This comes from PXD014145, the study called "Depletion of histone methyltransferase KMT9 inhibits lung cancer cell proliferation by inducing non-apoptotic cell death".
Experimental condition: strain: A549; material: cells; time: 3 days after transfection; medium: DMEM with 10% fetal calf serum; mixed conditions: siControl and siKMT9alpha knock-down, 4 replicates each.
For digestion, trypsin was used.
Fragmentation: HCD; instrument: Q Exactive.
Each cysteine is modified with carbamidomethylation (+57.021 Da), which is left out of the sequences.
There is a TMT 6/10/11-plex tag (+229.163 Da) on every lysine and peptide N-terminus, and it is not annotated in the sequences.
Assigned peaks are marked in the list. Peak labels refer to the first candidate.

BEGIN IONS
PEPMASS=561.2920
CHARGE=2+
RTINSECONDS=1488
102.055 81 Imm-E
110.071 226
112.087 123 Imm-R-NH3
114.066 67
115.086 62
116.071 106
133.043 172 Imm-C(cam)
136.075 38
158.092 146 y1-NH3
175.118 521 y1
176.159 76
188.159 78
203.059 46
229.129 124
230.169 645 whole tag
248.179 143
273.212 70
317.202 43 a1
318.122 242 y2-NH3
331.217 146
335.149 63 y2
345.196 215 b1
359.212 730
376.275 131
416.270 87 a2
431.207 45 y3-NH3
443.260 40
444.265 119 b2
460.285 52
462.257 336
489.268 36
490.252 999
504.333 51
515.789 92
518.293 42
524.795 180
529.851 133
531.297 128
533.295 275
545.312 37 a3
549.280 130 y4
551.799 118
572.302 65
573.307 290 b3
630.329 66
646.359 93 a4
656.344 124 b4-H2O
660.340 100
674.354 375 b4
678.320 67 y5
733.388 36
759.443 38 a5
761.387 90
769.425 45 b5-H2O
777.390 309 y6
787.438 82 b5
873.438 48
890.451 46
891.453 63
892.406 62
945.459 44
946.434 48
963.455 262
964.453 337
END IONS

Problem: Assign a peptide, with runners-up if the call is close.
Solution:
#1 DVETICR, probable, 90%

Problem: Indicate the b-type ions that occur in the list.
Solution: b1, b2, b3, b4 and b5.

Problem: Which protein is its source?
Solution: Chromodomain-helicase-DNA-binding protein 7 (CHD7, Q9P2D1), residues 1638 to 1644; number of other genes with the same peptide: 1.